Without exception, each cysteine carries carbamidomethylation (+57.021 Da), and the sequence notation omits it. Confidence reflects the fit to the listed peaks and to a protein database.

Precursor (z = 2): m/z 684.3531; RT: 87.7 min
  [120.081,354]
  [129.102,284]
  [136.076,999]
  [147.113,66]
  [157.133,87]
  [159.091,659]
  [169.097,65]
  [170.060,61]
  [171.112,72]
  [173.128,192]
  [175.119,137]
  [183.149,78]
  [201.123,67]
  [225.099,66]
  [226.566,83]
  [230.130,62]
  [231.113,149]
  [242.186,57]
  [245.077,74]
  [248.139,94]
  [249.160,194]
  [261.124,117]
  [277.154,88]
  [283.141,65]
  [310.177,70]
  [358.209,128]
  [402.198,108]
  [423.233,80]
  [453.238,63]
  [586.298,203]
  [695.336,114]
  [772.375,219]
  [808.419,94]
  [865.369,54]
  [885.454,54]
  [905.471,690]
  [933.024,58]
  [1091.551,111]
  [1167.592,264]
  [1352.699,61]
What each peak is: 175.119 = y(1) +R | 695.336 = y(5) | 808.419 = y(6) +L | 905.471 = y(7) +P | 453.238 = y(7)(2+) | 1091.551 = y(8) +W | 277.154 = b(2) +LY | 249.160 = a(2) | 136.076 = imm. Y | 159.091 = imm. W
What it could be: {"LYWPLYEVER": "near certain"}
Modified residues: none | Elemental formula: C67H94N14O17 | Explained intensity: 48% | Cleavages seen: 5 of 9 | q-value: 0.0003 | Organism: Fervidobacterium pennivorans | Specificity: one end was not made by the enzyme

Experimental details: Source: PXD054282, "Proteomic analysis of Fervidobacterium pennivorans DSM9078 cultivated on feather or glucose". Species of origin: Fervidobacterium pennivorans DSM 9078. Conditions of this sample: strain: DSM 9078; genome: CP003260. Digestion protease: trypsin. The experiment used Orbitrap Exploris 480 as its mass spectrometer.